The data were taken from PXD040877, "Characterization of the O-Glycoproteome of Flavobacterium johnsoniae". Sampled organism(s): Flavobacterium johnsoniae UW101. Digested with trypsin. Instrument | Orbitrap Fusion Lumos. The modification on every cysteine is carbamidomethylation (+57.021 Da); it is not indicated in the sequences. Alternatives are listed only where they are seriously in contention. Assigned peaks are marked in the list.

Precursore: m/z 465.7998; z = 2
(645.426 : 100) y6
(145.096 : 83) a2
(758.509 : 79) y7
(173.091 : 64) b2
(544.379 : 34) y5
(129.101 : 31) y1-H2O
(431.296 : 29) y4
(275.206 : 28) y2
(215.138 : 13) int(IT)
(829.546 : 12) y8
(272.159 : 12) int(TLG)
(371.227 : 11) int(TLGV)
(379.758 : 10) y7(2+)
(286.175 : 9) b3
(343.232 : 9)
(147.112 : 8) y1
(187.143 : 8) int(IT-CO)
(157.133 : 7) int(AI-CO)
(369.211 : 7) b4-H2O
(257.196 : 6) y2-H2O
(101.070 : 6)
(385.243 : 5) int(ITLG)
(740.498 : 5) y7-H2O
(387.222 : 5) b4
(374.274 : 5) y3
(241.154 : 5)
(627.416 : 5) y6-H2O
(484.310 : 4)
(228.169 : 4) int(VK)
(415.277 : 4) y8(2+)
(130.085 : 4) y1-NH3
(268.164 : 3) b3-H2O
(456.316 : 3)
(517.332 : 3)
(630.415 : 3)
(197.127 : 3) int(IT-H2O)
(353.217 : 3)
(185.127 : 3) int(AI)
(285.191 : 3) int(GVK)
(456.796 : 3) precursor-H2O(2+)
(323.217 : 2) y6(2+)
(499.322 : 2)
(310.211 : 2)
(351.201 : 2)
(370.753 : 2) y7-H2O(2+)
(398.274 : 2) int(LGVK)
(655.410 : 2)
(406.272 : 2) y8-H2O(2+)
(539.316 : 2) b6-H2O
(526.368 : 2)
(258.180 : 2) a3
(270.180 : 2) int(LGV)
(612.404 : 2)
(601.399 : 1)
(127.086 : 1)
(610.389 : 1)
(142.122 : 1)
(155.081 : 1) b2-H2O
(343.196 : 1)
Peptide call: TAITLGVKK
Reliability: 99%
Not ruled out: -
Mods: none | Molecular formula: C42H79N11O12 | Calculated monoisotopic mass: 929.5910 Da | Precursor error: -6.4 ppm | Share of listed intensity explained: 92% | Taxon: Flavobacterium johnsoniae | Precursor neutral mass: 929.585 Da